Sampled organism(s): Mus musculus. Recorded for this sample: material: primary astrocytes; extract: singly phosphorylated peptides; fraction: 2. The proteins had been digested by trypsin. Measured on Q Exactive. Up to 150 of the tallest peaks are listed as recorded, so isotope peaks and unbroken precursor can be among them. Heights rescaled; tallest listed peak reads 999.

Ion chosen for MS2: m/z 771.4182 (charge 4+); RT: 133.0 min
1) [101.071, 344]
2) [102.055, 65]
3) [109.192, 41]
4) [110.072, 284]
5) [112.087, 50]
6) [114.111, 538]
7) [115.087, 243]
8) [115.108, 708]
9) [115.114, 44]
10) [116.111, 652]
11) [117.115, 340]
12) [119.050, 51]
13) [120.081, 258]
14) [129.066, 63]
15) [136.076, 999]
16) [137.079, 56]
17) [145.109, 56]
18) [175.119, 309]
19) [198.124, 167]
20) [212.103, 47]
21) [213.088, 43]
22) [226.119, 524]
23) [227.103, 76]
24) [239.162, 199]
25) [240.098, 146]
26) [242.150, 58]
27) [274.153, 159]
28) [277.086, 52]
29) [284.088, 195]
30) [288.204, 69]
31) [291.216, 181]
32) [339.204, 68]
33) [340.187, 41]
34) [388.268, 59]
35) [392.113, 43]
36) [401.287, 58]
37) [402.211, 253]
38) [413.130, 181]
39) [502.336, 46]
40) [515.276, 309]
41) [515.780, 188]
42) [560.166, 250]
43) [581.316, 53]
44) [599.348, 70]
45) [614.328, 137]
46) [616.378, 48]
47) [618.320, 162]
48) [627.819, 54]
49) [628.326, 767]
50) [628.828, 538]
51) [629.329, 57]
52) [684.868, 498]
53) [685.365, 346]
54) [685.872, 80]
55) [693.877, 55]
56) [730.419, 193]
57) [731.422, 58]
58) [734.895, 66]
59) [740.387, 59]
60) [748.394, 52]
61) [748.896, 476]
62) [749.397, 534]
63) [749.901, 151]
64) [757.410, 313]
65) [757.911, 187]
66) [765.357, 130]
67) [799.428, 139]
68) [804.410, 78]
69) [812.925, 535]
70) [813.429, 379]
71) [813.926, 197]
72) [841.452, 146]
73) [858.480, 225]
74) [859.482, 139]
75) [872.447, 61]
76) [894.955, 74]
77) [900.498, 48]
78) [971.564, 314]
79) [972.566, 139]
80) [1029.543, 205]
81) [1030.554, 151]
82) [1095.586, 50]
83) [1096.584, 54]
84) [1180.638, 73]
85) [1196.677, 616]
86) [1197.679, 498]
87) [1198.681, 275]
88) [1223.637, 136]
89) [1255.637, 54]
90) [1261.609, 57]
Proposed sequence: (itraq4)-EQPEK(itraq4)EPELQQYVPQLQNNTILR (confidence 99%)
Modified residues: an iTRAQ 4-plex tag on the N-terminus and an iTRAQ 4-plex tag on K5; Elemental formula: C130[13C]6H220N36[15N]2O43; Theoretical neutral mass: 3081.6338 Da; Cleavages seen: 17 of 22; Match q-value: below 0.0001; Protein: Eukaryotic translation initiation factor 3 subunit A (Eif3a, P23116); Organism: Mus musculus; Precursor neutral mass: 3081.644 Da
Annotated peaks: [(175.12, "y1"), (288.20, "y2"), (401.29, "y3"), (502.34, "y4"), (616.38, "y5"), (730.42, "y6"), (858.48, "y7"), (971.56, "y8"), (1196.68, "y10"), (274.15, "b1"), (402.21, "b2"), (900.50, "b5"), (1029.54, "b6"), (515.28, "b6 2+"), (1255.64, "b8"), (628.33, "b8 2+"), (684.87, "b9 2+"), (748.90, "b10 2+"), (812.93, "b11 2+"), (599.35, "y5-NH3"), (841.45, "y7-NH3"), (740.39, "b10-NH3 2+"), (804.41, "b11-NH3 2+"), (198.12, "internal QP-CO"), (226.12, "internal QP"), (227.10, "internal PE"), (242.15, "internal LQ"), (339.20, "internal PQL"), (340.19, "internal PEL"), (101.07, "imm Q"), (102.06, "imm E"), (112.09, "imm R-NH3"), (136.08, "imm Y"), (145.11, "whole tag"), (114.11, "reporter ion"), (115.11, "reporter ion"), (115.11, "reporter ion"), (116.11, "reporter ion"), (117.12, "reporter ion"), (137.08, "imm Y iso1"), (515.78, "b6 2+ iso1"), (628.83, "b8 2+ iso1"), (629.33, "b8 2+ iso2"), (685.37, "b9 2+ iso1"), (685.87, "b9 2+ iso2"), (731.42, "y6 iso1"), (749.40, "b10 2+ iso1"), (749.90, "b10 2+ iso2"), (813.43, "b11 2+ iso1"), (813.93, "b11 2+ iso2"), (859.48, "y7 iso1"), (972.57, "y8 iso1"), (1030.55, "b6 iso1"), (1197.68, "y10 iso1"), (1198.68, "y10 iso2")]